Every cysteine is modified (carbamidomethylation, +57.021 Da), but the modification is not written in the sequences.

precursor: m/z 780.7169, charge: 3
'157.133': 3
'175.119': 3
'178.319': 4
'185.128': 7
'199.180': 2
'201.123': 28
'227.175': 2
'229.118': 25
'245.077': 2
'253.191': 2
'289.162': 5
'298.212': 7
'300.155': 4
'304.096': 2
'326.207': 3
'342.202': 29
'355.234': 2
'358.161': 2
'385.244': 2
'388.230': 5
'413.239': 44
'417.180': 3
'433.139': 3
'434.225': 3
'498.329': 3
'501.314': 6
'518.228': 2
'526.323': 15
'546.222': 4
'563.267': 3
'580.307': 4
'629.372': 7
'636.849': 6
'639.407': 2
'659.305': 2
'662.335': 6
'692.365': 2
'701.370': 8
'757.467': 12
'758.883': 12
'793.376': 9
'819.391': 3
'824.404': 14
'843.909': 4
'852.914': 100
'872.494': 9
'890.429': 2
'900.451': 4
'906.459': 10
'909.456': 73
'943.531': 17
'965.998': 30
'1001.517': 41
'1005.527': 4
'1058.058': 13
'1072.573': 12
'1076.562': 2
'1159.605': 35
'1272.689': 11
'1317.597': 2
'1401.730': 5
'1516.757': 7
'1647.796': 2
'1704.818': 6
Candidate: ASSLDM[Oxidation]VVAGTSEAVLMVESEAK - 90%
Mods: oxidation on M6; Formula: C97H166N24O38S2; Monoisotopic mass: 2339.1236 Da; Bond coverage: 9 of 22; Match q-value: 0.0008; Precursor neutral mass: 2339.129 Da; Stretches of unproven order: A1-V8, G10-E13, S20-K23
Marked peaks:
* 201.123 = y2-NH3
* 906.459 = y8
* 793.376 = y7
* 662.335 = y6
* 1005.527 = y9
* 434.225 = y4
* 563.267 = y5
* 819.391 = b8
* 1317.597 = b14-H2O
* 1076.562 = y10
* 890.429 = b9

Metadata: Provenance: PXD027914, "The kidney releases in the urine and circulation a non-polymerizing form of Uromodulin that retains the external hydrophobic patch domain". Proteolysis: trypsin. Note that fragmentation was by HCD.